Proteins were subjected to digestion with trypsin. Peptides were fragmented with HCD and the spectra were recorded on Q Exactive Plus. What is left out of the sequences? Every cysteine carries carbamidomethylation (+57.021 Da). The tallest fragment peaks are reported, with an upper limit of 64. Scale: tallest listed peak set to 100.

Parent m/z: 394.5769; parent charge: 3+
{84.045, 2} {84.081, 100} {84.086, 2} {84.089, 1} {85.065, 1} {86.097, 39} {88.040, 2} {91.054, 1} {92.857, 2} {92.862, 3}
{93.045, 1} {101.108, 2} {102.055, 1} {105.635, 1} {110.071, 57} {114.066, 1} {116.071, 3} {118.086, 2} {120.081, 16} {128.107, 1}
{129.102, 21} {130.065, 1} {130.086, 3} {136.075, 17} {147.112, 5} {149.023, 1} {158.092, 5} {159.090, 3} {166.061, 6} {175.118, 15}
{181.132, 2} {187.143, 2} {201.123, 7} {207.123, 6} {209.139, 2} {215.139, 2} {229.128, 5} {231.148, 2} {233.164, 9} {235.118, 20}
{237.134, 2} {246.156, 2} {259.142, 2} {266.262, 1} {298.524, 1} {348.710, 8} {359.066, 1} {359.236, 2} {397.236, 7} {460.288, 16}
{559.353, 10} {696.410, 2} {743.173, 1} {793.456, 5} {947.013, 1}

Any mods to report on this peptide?
No reportable modification.

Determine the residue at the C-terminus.
Arginine (R).

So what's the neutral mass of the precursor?
M = (m/z − 1.00728) × 3 = 1180.709 Da.

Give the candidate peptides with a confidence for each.
KFIPHVTLAR
Conf.: high, 99%

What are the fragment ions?
84.081 is imm. K-NH3 | 86.097 is imm. L/I | 101.108 is a1 | 110.071 is imm. H | 120.081 is imm. F | 158.092 is y1-NH3 | 175.118 is y1 | 187.143 is int. TL-CO | 201.123 is int. VT | 207.123 is int. PH-CO | 209.139 is int. HV-CO | 215.139 is int. TL | 229.128 is y2-NH3 | 235.118 is int. PH | 237.134 is int. HV | 246.156 is y2 | 259.142 is b2-NH3 | 348.710 is y6++ | 359.236 is y3 | 397.236 is y7++ | 460.288 is y4 | 559.353 is y5 | 696.410 is y6 | 793.456 is y7